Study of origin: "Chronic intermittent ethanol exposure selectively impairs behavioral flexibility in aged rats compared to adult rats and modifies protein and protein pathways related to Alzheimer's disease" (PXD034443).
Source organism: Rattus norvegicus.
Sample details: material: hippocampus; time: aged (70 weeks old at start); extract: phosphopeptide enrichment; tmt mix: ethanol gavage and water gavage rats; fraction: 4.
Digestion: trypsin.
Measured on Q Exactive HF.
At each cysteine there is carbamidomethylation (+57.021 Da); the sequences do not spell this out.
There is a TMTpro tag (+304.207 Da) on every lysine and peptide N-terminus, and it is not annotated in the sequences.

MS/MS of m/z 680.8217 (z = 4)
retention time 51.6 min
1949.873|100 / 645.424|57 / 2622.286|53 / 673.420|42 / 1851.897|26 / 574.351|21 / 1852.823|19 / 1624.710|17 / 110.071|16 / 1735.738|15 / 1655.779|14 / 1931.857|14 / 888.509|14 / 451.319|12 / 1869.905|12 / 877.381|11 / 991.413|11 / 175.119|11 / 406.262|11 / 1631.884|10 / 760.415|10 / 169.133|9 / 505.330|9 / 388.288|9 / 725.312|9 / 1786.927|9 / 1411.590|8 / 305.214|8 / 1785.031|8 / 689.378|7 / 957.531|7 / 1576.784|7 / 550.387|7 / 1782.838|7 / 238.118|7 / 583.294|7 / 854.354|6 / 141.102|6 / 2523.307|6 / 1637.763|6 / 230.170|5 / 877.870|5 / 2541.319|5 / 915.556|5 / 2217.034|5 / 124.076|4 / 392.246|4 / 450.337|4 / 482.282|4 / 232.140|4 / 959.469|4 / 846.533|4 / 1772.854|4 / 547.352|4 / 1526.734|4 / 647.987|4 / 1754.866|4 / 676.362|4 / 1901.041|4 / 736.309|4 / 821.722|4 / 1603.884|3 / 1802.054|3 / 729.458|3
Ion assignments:
- Imm-H, 110.071
- y1, 175.119
- y2, 232.140
- intact tag, 305.214
- b1, 406.262
- y4, 482.282
- b2, 505.330
- b3-H3PO4, 574.351
- b4-H3PO4, 673.420
- y5, 725.312
- y6, 854.354
- y14^2, 877.381
- y7, 991.413
- y11, 1411.590
- y13, 1624.710
- b13-H3PO4, 1631.884
- y14-H2O, 1735.738
- y15, 1852.823
- y16-H2O, 1931.857
- y16, 1949.873
- y19-H3PO4, 2217.034
Sequence: TVS[+79.9663]VPVEGRPHGEHEY[+79.9663]HLGR (prob. 99%)
Mods: phosphorylation on S3 and phosphorylation on Y16; Matched intensity: 48%; Backbone bonds with an ion: 13 of 19; Precursor neutral mass: 2719.258 Da; Order not fixed by the main ion series: S3-V4, G8-R9, P10-E13, H17-L18